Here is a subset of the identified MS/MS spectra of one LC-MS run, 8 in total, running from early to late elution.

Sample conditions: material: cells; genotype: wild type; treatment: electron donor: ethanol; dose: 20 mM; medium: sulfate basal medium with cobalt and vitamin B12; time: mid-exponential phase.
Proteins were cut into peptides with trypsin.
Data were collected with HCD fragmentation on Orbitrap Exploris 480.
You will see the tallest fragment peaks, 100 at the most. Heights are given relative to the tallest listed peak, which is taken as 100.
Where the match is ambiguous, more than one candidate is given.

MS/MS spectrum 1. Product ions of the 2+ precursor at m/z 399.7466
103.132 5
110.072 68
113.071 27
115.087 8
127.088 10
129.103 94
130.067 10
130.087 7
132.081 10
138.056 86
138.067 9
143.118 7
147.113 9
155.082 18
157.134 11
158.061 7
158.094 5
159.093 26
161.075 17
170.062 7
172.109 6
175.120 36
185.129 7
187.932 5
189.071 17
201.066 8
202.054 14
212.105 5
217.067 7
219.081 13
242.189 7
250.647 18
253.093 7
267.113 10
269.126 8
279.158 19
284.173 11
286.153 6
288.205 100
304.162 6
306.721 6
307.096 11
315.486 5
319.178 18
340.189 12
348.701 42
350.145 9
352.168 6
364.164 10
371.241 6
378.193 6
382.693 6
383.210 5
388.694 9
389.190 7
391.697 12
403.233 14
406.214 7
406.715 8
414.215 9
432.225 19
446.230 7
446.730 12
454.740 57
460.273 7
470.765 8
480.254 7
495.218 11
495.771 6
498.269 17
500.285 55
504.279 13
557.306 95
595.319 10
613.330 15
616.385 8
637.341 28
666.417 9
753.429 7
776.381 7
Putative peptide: KLPGVER (high)
Precursor mass error: +3.4 ppm; Backbone bonds with an ion: 4 of 6
Assigned peaks: 175.120 -> y1+, 304.162 -> y2+, 403.233 -> y3+, 557.306 -> y5+, 279.158 -> y5++, 242.189 -> b2+, 158.094 -> y1-NH3+, 286.153 -> y2-H2O+

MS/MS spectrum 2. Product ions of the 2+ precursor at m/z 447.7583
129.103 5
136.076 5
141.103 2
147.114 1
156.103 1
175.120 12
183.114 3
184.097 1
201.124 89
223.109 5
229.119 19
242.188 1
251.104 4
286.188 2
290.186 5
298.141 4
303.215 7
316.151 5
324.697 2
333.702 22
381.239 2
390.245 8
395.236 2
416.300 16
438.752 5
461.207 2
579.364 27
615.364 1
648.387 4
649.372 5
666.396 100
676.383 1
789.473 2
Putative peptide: DLSYLKR (very high)
Precursor mass error: +5.6 ppm; Backbone bonds with an ion: 6 of 6
Assigned peaks: 175.120 -> y1+, 303.215 -> y2+, 416.300 -> y3+, 579.364 -> y4+, 290.186 -> y4++, 666.396 -> y5+, 333.702 -> y5++, 390.245 -> y6++, 229.119 -> b2+, 316.151 -> b3+, 286.188 -> y2-NH3+, 648.387 -> y5-H2O+, 649.372 -> y5-NH3+, 324.697 -> y5-H2O++, 381.239 -> y6-H2O++, 298.141 -> b3-H2O+, 461.207 -> b4-H2O+, 201.124 -> a2+, 438.752 -> prec-H2O++, 223.109 -> internal SY-CO, 242.188 -> internal LK, 251.104 -> internal SY, 136.076 -> imm(Y)

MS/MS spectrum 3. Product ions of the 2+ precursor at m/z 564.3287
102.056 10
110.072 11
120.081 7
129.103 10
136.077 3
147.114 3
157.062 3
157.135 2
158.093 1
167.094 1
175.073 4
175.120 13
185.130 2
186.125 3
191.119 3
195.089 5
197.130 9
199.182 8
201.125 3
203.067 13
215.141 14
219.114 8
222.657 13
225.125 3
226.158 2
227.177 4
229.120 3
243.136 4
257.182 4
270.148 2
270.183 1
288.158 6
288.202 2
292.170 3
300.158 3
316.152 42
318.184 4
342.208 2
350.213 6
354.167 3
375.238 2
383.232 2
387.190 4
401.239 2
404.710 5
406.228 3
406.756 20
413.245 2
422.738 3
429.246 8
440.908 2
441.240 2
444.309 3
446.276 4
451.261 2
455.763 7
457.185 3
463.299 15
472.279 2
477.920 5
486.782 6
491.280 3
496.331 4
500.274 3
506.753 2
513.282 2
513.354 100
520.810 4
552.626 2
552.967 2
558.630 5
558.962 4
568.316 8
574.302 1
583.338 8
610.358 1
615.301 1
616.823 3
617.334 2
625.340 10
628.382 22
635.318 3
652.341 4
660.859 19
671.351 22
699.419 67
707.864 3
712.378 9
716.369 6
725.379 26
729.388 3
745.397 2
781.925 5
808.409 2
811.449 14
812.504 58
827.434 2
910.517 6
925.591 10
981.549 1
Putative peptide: SDILADPKLR (very high)
Precursor mass error: +7.3 ppm; Backbone bonds with an ion: 8 of 9
Assigned peaks: 175.120 -> y1+, 288.202 -> y2+, 513.354 -> y4+, 628.382 -> y5+, 699.419 -> y6+, 350.213 -> y6++, 812.504 -> y7+, 406.756 -> y7++, 925.591 -> y8+, 463.299 -> y8++, 520.810 -> y9++, 203.067 -> b2+, 316.152 -> b3+, 500.274 -> b5+, 615.301 -> b6+, 158.093 -> y1-NH3+, 496.331 -> y4-NH3+, 175.073 -> a2+, 288.158 -> a3+, 472.279 -> a5+, 157.135 -> internal LA-CO, 185.130 -> internal LA, 199.182 -> internal IL-CO, 201.125 -> internal DI-CO, 226.158 -> internal PK, 227.177 -> internal IL, 229.120 -> internal DI, 300.158 -> internal LAD

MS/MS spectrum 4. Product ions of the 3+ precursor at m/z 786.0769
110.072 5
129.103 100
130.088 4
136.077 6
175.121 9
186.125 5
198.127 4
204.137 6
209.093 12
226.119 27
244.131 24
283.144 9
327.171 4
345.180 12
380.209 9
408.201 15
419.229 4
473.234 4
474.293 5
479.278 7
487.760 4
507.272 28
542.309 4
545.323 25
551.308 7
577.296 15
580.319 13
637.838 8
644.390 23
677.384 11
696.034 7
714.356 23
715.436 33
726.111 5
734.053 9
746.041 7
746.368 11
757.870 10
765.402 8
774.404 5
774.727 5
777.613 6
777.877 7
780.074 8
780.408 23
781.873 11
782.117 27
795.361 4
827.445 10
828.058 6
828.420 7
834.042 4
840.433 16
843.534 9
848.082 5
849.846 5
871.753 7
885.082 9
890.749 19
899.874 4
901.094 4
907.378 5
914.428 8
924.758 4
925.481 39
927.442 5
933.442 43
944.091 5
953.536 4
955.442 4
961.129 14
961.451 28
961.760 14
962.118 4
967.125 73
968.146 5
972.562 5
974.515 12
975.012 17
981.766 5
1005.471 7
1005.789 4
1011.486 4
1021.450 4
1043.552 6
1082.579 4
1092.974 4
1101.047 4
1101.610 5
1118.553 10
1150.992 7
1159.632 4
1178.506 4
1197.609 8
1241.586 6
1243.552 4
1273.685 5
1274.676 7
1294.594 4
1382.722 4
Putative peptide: GVNHVGIYLEDGKFIHSASQGK (very high)
Precursor mass error: +5.0 ppm; Backbone bonds with an ion: 15 of 21
Assigned peaks: 204.137 -> y2+, 419.229 -> y4+, 577.296 -> y6+, 714.356 -> y7+, 827.445 -> y8+, 974.515 -> y9+, 487.760 -> y9++, 1159.632 -> y11+, 580.319 -> y11++, 1274.676 -> y12+, 637.838 -> y12++, 925.481 -> y17++, 975.012 -> y18++, 1043.552 -> y19++, 696.034 -> y19+++, 734.053 -> y20+++, 408.201 -> b4+, 507.272 -> b5+, 677.384 -> b7+, 840.433 -> b8+, 953.536 -> b9+, 1082.579 -> b10+, 1197.609 -> b11+, 1382.722 -> b13+, 765.402 -> b14++, 130.088 -> y1-NH3+, 186.125 -> y2-H2O+, 473.234 -> y5-NH3+, 129.103 -> a2+, 380.209 -> a4+, 479.278 -> a5+, 780.074 -> prec-H2O+++, 780.408 -> prec-NH3+++, 110.072 -> imm(H), 136.077 -> imm(Y)

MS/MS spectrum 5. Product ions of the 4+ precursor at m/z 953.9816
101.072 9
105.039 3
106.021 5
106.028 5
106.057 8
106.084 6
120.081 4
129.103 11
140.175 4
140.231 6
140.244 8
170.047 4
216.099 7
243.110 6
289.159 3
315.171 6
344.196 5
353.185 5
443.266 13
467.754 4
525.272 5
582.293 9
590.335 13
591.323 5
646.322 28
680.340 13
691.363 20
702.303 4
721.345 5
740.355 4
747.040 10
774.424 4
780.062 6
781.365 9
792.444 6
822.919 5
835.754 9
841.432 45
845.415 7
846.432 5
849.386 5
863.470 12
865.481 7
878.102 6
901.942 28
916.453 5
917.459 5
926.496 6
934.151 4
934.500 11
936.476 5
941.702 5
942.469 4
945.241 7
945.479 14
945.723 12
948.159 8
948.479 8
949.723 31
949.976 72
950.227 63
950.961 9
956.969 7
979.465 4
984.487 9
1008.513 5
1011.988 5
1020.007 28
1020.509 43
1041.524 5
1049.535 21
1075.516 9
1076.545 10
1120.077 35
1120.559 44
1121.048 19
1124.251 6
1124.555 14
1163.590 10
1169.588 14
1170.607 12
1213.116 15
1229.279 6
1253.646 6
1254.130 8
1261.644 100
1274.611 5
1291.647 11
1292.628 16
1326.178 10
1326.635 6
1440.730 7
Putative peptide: KSQVFTTAADNQPSVSIHVLQGERPMANDNMTLGR (very high)
Precursor mass error: +6.3 ppm; Backbone bonds with an ion: 17 of 34
Assigned peaks: 289.159 -> y5++, 691.363 -> y6+, 781.365 -> y14++, 901.942 -> y16++, 1020.007 -> y18++, 680.340 -> y18+++, 1076.545 -> y19++, 1120.077 -> y20++, 747.040 -> y20+++, 780.062 -> y21+++, 1213.116 -> y22++, 1261.644 -> y23++, 841.432 -> y23+++, 344.196 -> b3+, 443.266 -> b4+, 590.335 -> b5+, 863.470 -> b8+, 934.500 -> b9+, 467.754 -> b9++, 1049.535 -> b10+, 525.272 -> b10++, 1163.590 -> b11+, 582.293 -> b11++, 1291.647 -> b12+, 646.322 -> b12++, 1041.524 -> b29+++, 942.469 -> y17-H2O++, 774.424 -> b7-H2O+, 1274.611 -> b12-NH3+, 949.723 -> prec-NH3++++, 216.099 -> internal SQ, 243.110 -> internal NQ, 315.171 -> internal SQV, 101.072 -> imm(Q), 120.081 -> imm(F), 949.976 -> prec-NH3++++ M+1, 950.227 -> prec-NH3++++ M+2, 1020.509 -> y18++ M+1

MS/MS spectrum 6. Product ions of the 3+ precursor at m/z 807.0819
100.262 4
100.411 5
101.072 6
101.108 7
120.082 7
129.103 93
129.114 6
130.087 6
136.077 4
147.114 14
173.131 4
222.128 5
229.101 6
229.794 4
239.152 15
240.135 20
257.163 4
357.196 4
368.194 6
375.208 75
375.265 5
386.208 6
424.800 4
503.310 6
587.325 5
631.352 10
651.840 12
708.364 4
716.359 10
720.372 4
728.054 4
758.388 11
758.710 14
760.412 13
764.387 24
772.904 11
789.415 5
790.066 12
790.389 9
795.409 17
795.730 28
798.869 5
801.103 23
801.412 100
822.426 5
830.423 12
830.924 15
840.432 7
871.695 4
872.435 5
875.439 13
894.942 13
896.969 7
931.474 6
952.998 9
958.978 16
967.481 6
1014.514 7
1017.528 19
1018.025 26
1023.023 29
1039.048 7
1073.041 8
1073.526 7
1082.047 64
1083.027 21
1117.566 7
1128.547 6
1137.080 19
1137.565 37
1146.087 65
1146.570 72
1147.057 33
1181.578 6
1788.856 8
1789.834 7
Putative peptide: KQEELLREFEELDEQKPMK (very high)
Precursor mass error: +5.7 ppm; Backbone bonds with an ion: 13 of 18
Assigned peaks: 147.114 -> y1+, 375.208 -> y3+, 503.310 -> y4+, 631.352 -> y5+, 760.412 -> y6+, 875.439 -> y7+, 1117.566 -> y9+, 952.998 -> y15++, 1017.528 -> y16++, 1082.047 -> y17++, 1146.087 -> y18++, 257.163 -> b2+, 386.208 -> b3+, 587.325 -> b9++, 651.840 -> b10++, 716.359 -> b11++, 772.904 -> b12++, 830.423 -> b13++, 1788.856 -> b14+, 894.942 -> b14++, 958.978 -> b15++, 1023.023 -> b16++, 1137.080 -> b18++, 129.103 -> y1-H2O+, 130.087 -> y1-NH3+, 357.196 -> y3-H2O+, 830.924 -> y13-H2O++, 1073.041 -> y17-H2O++, 1073.526 -> y17-NH3++, 1137.565 -> y18-NH3++, 239.152 -> b2-H2O+, 240.135 -> b2-NH3+, 368.194 -> b3-H2O+, 764.387 -> b12-NH3++, 1014.514 -> b16-NH3++, 1128.547 -> b18-NH3++, 101.108 -> a1+, 801.412 -> prec-NH3+++, 229.101 -> internal PM, 101.072 -> imm(Q), 120.082 -> imm(F), 129.114 -> imm(R), 1018.025 -> y16++ M+1

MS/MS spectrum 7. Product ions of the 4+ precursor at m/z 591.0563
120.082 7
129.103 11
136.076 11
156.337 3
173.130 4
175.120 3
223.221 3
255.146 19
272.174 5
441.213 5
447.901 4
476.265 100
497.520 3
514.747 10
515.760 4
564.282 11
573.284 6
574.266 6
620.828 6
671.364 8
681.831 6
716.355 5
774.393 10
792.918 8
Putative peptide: SIRHEEEFVLAYIDLDHFK (high)
Precursor mass error: +6.8 ppm; Backbone bonds with an ion: 5 of 18
Assigned peaks: 774.393 -> y6+, 441.213 -> b7++, 514.747 -> b8++, 564.282 -> b9++, 620.828 -> b10++, 129.103 -> y1-H2O+, 173.130 -> a2+, 120.082 -> imm(F), 136.076 -> imm(Y)

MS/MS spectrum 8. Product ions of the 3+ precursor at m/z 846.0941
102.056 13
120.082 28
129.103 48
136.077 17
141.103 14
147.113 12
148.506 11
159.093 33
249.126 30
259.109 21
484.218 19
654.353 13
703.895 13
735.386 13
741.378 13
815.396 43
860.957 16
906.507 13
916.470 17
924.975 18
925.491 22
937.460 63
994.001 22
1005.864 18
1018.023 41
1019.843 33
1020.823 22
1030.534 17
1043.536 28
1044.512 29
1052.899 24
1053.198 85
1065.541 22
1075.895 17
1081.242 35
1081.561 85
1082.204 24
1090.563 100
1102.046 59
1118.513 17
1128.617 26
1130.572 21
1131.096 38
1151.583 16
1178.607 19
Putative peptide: EFGPAWQEWVKINNETFELAK (high)
Precursor mass error: +6.7 ppm; Backbone bonds with an ion: 8 of 20
Assigned peaks: 147.113 -> y1+, 1065.541 -> y9+, 1178.607 -> y10+, 860.957 -> y14++, 924.975 -> y15++, 1018.023 -> y16++, 1102.046 -> y18++, 1130.572 -> y19++, 129.103 -> y1-H2O+, 916.470 -> y15-NH3++, 1044.512 -> y17-H2O++, 259.109 -> b2-H2O+, 484.218 -> b5-H2O+, 102.056 -> a1+, 249.126 -> a2+, 120.082 -> imm(F), 159.093 -> imm(W)